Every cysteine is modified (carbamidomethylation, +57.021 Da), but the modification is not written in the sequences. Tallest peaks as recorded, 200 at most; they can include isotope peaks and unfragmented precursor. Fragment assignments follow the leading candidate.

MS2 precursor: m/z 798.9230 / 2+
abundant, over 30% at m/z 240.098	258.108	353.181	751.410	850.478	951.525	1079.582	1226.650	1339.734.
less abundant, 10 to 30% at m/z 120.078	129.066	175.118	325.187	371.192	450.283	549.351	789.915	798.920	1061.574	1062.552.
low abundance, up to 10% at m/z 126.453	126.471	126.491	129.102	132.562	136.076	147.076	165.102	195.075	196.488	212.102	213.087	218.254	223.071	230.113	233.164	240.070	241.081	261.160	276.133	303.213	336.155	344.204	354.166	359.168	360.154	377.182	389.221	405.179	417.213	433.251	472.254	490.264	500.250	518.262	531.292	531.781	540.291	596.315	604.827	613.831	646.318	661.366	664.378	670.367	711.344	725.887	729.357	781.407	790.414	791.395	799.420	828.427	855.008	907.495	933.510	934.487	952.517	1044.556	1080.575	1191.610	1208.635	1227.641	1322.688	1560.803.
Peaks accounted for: y1 at 175.12; a2 at 230.11; LF-28 internal at 233.16; b2-18 at 240.10; b2-17 at 241.08; b2 at 258.11; LF internal at 261.16; FQ internal at 276.13; y2 at 303.21; b3-18 at 353.18; b3-17 at 354.17; FQT-18 internal at 359.17; b3 at 371.19; FQT internal at 377.18; QLF internal at 389.22; y3-17 at 433.25; y3 at 450.28; a4 at 490.26; b4-18 at 500.25; b4 at 518.26; y9-18(2+) at 531.29; y9-17(2+) at 531.78; y9(2+) at 540.29; y4 at 549.35; y10-18(2+) at 604.83; y10(2+) at 613.83; b5 at 646.32; y11-18(2+) at 661.37; y5 at 664.38; y11(2+) at 670.37; y12-17(2+) at 725.89; b6-18 at 729.36; y6 at 751.41; precursor-18(2+) at 789.92; precursor-18(2+) 13C at 790.41; precursor(2+) at 798.92; precursor(2+) 13C at 799.42; b7-18 at 828.43; y7 at 850.48; y8-18 at 933.51; y8 at 951.53; y9-18 at 1061.57; y9-17 at 1062.55; y9 at 1079.58; y10-18 at 1208.64; y10 at 1226.65; y11 at 1339.73
Peptide: EQLFQTVSDVFKR
Assignment confidence: 0.99
Modifications: none; Molecular formula: C72H113N19O22; Calculated mass: 1595.8308 Da; Bonds covered: 11 of 12; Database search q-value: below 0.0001; From protein: Histidine--tRNA ligase, mitochondrial (SMACR_05873, A0A8S8ZJA7); Residues: 97-109; Protein's organism: Sordaria macrospora

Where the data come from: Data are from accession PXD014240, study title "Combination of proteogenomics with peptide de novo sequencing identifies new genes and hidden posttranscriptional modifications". The origin of the sample is Sordaria macrospora. Experimental condition: strain: R19027 (wild type); genotype: wild type; genome: PRJNA391581; material: mycelium; time: 7 days; medium: BMM liquid medium; method: trypsin digestion, pH 8. The digesting enzyme was trypsin.